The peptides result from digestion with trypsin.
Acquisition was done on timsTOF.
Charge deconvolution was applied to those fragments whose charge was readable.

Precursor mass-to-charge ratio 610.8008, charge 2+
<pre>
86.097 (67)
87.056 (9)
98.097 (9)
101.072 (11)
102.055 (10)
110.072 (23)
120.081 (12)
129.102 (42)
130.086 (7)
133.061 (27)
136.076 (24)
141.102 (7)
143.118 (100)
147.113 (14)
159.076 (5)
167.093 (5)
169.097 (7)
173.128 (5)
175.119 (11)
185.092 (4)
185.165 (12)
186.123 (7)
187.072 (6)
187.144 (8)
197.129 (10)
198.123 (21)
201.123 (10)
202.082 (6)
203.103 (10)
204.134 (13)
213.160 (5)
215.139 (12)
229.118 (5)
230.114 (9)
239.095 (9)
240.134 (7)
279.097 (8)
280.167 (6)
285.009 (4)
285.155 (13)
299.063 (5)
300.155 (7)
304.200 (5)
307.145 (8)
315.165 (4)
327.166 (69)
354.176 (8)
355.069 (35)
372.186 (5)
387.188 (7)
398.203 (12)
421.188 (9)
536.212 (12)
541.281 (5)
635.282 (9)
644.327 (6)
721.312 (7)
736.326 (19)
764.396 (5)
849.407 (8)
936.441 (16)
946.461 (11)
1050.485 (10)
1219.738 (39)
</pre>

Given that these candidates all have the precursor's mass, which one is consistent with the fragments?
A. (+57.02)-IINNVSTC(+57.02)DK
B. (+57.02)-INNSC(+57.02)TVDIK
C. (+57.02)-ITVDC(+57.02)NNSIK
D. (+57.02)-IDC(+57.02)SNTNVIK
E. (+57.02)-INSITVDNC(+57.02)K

E, sequence (+57.02)-INSITVDNC(+57.02)K.

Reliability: fairly high, 90%
Peak identities: 147.113 [y(1) +K]; 307.145 [y(2) +C(+57.02)]; 421.188 [y(3) +N]; 536.212 [y(4) +D]; 635.282 [y(5) +V]; 736.326 [y(6) +T]; 849.407 [y(7) +I]; 936.441 [y(8) +S]; 1050.485 [y(9) +N]; 285.155 [b(2) +(+57.02)-IN]; 372.186 [b(3) +S]; 129.102 [y(1)-H2O]; 130.086 [y(1)-NH3]; 354.176 [b(3)-H2O]; 143.118 [a(1)]; 315.165 [int NSI]; 86.097 [immonium L/I]; 87.056 [immonium N]